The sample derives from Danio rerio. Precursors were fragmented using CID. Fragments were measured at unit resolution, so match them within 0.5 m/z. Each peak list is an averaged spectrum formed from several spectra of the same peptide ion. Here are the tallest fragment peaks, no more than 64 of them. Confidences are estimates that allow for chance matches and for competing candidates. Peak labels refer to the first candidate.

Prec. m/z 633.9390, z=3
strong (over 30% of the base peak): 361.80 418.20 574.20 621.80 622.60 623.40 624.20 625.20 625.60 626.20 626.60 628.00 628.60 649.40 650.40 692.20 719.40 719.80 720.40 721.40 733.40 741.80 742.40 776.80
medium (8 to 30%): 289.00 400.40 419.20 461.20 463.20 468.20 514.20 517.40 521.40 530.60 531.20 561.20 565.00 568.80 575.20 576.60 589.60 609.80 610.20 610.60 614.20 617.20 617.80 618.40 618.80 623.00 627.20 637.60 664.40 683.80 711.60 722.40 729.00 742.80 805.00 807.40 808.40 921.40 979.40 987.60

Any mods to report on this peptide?
Yes, record oxidation on M12.

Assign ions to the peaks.
y(2) +NR 289.00, y(3) +E 418.20, y(4) +V 517.40, y(5) +G 574.20, y(6) +M(ox) 721.40, y(8) +AE 921.40, y(8)++ 461.20, y(10)++ +TN 568.80, y(11)++ +D 626.20, y(13)++ +GE 719.40, b(4) 463.20, b(6) +GE 649.40, b(9) +DTN 979.40, b(13)++ 692.20, b(14)++ +V 741.80, prec-H2O+++ 628.00, y(3) isotope 419.20, y(5) isotope 575.20, y(6) isotope 722.40

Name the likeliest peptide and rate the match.
#1 YDALGEDTNAEM(ox)GVENR, probability 0.99